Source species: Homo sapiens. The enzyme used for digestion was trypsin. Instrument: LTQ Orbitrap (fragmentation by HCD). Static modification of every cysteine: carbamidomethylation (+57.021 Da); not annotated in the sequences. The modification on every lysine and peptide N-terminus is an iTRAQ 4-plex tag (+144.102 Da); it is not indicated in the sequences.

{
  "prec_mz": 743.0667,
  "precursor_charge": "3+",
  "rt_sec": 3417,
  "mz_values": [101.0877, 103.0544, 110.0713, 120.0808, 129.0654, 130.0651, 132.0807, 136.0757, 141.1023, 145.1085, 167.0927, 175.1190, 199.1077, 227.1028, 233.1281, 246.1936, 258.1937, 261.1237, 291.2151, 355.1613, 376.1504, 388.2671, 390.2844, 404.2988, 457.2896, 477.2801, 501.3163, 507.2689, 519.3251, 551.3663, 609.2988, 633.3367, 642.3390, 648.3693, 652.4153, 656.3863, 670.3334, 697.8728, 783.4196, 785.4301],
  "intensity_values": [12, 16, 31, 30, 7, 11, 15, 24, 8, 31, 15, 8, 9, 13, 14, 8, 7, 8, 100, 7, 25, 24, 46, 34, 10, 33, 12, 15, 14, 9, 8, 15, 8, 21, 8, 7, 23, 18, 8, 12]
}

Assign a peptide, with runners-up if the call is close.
{"LPYDVTPEQALAHEEVK": "99%"}

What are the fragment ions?
291.22 = y1; 390.28 = y2; 145.11 = cleaved tag; 110.07 = imm(H); 376.15 = internal-PYD; 136.08 = imm(Y); 648.37 = y4; 697.87 = y11²⁺; 633.34 = b4; 519.33 = y3; 233.13 = internal-PY-CO; 227.10 = internal-PE; 501.32 = y3-H2O; 785.43 = y5; 199.11 = internal-TP; 261.12 = internal-PY; 258.19 = b1; 355.16 = internal-PEQ

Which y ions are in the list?
y1, y2, y3, y4, y5 and y11.